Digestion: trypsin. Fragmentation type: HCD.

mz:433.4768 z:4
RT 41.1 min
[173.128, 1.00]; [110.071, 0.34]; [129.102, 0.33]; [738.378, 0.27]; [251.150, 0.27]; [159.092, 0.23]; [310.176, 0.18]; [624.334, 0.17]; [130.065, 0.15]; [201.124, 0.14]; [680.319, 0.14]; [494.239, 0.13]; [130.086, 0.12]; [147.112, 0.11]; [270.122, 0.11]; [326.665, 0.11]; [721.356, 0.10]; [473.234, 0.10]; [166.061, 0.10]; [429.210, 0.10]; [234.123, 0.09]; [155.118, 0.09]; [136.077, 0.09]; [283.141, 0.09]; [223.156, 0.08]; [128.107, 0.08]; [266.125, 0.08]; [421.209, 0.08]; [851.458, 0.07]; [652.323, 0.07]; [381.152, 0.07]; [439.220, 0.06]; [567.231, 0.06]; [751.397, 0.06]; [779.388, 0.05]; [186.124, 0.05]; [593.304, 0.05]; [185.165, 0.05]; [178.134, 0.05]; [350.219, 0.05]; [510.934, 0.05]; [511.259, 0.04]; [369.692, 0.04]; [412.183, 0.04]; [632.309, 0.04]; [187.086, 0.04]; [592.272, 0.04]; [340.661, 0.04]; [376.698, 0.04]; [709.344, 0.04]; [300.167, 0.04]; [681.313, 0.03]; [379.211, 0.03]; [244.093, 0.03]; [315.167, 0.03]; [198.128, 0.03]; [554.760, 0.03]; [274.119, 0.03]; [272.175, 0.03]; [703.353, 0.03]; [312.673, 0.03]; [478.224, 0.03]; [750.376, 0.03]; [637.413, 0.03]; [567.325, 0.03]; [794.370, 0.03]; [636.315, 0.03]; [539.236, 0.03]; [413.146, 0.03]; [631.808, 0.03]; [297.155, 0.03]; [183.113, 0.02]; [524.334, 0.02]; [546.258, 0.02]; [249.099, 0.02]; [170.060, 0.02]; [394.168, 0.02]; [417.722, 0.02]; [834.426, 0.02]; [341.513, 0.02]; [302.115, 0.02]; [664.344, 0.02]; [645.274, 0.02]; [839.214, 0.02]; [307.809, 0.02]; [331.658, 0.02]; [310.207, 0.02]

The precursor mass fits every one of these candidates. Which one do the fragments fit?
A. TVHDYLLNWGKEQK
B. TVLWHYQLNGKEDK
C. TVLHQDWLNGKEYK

It's C: TVLHQDWLNGKEYK. In terms of matched b and y ions, the counts are 5 for A, 5 for B and 12 for C.

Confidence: 99%
Peak identities: H immonium = 110.071, y_1-18 = 129.102, y_1-17 = 130.086, Y immonium = 136.077, y_1 = 147.112, W immonium = 159.092, a_2 = 173.128, b_2-18 = 183.113, internal GK = 186.124, b_2 = 201.124, internal LH-28 = 223.156, internal QD = 244.093, internal LH = 251.150, internal HQ = 266.125, internal DW-28 = 274.119, internal GKE-18 = 297.155, internal NGK = 300.167, internal DW = 302.115, y_2 = 310.176, y_5^2 = 312.673, internal GKE = 315.167, internal VLH = 350.219, y_6^2 = 369.692, internal LHQ = 379.211, internal HQD = 381.152, y_7-17^2 = 417.722, y_3-18 = 421.209, internal NGKE = 429.210, y_3 = 439.220, y_11^3 = 473.234, y_12^3 = 510.934, internal HQDW = 567.231, y_5 = 624.334, y_10-18^2 = 631.808, y_10-17^2 = 632.309, y_11^2 = 709.344, y_6-17 = 721.356, y_6 = 738.378, y_7-17 = 834.426, y_7 = 851.458